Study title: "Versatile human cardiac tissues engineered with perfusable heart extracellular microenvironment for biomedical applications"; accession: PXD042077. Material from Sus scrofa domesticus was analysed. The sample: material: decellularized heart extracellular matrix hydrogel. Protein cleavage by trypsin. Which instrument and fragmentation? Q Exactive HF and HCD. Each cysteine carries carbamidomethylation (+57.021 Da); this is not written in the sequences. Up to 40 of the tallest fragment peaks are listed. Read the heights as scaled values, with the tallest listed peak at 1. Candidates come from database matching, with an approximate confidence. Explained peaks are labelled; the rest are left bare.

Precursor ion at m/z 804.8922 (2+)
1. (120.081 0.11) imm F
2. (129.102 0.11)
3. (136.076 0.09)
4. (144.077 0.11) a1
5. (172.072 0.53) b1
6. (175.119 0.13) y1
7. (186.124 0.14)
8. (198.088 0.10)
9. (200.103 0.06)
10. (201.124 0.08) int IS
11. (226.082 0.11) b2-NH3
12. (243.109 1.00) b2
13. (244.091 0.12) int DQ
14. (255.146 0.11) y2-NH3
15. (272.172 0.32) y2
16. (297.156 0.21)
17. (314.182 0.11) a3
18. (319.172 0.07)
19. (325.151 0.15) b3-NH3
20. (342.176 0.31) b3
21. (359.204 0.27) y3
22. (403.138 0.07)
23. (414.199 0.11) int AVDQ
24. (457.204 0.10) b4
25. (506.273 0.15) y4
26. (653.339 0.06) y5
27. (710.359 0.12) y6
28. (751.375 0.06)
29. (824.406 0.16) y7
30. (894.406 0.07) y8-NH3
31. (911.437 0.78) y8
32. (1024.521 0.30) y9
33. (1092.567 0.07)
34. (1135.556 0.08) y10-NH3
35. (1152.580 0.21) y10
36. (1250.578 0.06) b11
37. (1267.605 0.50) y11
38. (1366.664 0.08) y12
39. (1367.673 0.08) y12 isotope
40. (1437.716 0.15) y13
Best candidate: [+43.0058]-QAVDQISNGFFSPR 0.90
PTMs: carbamylation on the N-terminus | Molecular formula: C70H105N21O23 | Mass error: +0.4 ppm | Intensity explained: 87% | Backbone bonds with an ion: 13 of 13 | Neutral mass: 1607.770 Da